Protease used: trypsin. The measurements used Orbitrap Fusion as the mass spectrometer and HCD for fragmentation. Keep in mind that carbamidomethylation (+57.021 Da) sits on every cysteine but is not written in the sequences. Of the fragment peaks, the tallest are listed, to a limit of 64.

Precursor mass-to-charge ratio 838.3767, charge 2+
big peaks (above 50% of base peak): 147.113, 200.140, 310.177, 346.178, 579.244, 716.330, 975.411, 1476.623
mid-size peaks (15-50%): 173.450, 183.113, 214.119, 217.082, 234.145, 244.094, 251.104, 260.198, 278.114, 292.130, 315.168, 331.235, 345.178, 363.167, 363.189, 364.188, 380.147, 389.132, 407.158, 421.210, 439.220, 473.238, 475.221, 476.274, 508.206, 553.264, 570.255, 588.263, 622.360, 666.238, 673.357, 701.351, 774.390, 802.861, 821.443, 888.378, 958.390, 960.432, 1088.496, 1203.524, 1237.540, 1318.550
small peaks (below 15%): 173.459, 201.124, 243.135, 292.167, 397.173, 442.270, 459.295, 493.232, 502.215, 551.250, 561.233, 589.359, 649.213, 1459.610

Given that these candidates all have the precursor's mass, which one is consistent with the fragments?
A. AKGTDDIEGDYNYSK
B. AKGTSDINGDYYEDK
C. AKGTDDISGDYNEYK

C

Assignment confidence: high
Labelled peaks:
* 147.113 = y1
* 183.113 = b2-NH3
* 200.140 = b2
* 201.124 = internal IS
* 217.082 = internal TD
* 244.094 = internal NE
* 278.114 = internal YN
* 292.167 = y2-H2O
* 310.177 = y2
* 389.132 = internal GTDD
* 407.158 = internal YNE
* 421.210 = y3-H2O
* 439.220 = y3
* 473.238 = b5
* 553.264 = y4
* 570.255 = b6-H2O
* 588.263 = b6
* 673.357 = a7
* 701.351 = b7
* 716.330 = y5
* 802.861 = y14++
* 888.378 = y7
* 958.390 = y8-NH3
* 960.432 = b10
* 975.411 = y8
* 1088.496 = y9
* 1203.524 = y10
* 1237.540 = b12
* 1318.550 = y11
* 1476.623 = y13